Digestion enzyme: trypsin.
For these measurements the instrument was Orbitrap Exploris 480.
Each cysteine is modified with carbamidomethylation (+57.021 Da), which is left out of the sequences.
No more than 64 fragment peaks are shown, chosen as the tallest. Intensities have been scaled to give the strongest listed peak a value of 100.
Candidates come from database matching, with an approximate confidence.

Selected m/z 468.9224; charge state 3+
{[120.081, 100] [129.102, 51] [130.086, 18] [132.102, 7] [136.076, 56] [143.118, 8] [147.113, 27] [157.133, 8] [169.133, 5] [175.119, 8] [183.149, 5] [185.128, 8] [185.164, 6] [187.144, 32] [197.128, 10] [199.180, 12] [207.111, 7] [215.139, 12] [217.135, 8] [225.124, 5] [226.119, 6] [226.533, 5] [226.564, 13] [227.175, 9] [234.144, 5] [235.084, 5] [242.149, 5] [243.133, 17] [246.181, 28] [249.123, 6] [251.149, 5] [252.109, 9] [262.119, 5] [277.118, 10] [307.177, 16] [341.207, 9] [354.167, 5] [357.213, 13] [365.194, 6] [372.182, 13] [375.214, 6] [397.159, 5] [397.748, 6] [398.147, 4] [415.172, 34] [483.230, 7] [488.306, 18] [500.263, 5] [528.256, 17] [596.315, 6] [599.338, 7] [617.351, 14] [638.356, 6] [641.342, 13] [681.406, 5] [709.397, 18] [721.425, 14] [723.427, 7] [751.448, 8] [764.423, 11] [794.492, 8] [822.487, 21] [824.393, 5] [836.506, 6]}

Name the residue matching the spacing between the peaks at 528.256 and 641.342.
Peak-to-peak difference 113.086; matches leucine or isoleucine (L/I), residue mass 113.084.

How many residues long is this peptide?
It has 11 residues.

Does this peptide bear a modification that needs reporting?
No modifications to list.

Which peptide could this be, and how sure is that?
YNHLLFELEVK
Posterior probability: 0.99
Could also be: none

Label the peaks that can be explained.
147.113: y1
246.181: y2
488.306: y4
617.351: y5
764.423: y6
415.172: b3
528.256: b4
641.342: b5
129.102: y1-H2O
130.086: y1-NH3
357.213: y3-H2O
599.338: y5-H2O
397.159: b3-H2O
398.147: b3-NH3
500.263: a4
199.180: int LL-CO
215.139: int EL-CO
225.124: int EL-H2O
227.175: int LL
243.133: int EL
249.123: int FE-CO
251.149: int HL
252.109: int NH
277.118: int FE
365.194: int NHL
120.081: imm(F)
136.076: imm(Y)

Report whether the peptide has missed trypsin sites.
No missed sites.

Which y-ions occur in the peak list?
y1, y2, y4, y5 and y6.

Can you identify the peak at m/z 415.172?
The annotation at m/z 415.172 is b3, which stands for the first 3 residues (YNH), charge 1+.